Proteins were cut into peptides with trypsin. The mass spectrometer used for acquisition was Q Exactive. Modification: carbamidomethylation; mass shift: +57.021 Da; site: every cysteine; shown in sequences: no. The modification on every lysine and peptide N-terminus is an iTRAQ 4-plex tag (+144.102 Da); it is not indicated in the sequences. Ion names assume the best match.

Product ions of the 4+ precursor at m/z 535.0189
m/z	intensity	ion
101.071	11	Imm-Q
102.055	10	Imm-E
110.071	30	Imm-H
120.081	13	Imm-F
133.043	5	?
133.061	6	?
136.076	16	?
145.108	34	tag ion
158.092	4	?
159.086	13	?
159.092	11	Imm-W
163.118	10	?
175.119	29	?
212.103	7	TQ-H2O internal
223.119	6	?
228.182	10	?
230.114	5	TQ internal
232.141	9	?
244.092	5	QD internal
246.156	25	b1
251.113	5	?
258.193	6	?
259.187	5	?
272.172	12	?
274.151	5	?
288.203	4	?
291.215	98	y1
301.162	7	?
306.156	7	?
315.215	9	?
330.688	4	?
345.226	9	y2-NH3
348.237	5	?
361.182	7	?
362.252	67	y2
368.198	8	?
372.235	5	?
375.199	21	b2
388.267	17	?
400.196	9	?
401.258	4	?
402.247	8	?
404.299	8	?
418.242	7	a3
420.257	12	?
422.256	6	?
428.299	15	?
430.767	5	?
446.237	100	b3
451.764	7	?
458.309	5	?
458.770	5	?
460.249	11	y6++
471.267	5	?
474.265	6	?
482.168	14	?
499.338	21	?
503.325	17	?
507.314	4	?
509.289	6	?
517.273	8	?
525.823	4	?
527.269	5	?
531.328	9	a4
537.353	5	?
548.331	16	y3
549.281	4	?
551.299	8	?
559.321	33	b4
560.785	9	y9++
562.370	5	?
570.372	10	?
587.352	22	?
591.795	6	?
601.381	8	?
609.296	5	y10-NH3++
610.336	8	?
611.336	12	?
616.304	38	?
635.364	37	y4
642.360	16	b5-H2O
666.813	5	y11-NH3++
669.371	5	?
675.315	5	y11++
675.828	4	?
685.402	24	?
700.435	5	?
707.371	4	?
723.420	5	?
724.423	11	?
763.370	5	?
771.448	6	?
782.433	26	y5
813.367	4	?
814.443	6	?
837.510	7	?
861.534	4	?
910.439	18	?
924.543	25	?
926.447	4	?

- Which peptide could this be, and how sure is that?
  TEAITQDNGGSHFSWAK
Match probability: 0.99

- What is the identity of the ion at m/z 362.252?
  The ion y2 accounts for m/z 362.252: the last 2 residues (AK), charge 1+.

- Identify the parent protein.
  Probable D-lactate dehydrogenase, mitochondrial (Ldhd, Q7TNG8), residues 319 to 335.